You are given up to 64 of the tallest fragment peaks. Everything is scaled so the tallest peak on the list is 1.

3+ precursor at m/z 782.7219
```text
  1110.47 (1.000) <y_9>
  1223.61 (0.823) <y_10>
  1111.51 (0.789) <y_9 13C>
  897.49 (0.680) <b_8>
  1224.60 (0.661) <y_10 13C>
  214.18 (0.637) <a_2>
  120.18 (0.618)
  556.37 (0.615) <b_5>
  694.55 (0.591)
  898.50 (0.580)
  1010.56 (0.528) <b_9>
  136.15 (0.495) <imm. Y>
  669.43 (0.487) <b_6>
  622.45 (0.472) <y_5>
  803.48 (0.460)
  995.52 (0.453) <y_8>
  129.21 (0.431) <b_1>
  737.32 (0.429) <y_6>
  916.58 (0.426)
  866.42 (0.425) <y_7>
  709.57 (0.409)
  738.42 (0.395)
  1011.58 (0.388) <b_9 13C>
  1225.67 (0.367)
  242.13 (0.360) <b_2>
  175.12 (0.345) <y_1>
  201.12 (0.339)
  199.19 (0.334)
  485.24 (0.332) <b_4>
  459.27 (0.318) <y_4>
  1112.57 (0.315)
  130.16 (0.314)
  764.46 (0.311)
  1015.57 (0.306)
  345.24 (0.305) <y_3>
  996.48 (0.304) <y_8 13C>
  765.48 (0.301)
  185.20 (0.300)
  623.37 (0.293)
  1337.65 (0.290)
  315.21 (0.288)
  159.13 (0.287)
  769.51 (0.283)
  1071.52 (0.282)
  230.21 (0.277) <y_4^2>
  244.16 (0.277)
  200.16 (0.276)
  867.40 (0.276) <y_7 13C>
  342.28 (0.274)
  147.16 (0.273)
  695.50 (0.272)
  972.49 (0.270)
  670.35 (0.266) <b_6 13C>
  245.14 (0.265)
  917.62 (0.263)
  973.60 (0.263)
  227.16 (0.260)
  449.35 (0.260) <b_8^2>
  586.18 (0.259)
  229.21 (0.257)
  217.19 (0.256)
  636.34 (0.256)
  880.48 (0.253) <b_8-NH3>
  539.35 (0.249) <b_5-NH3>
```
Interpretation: (cam)-AINEALNNLLIDEEDYNGLR
Chance of being right: 60%
Other candidates: AINE(cam)ALNNLLIDEEDYNGLR [10%]; anything else [30%]
The doubt is over which residue is modified.
Precursor neutral mass: 2345.144 Da

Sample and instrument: The biological material was derived from Exaiptasia diaphana. Recorded for this sample: material: host tissue fraction (symbionts removed). Proteins were proteolysed with trypsin. Instrument: Orbitrap Fusion Lumos, HCD. MS2 resolution: low (0.5 m/z tolerance).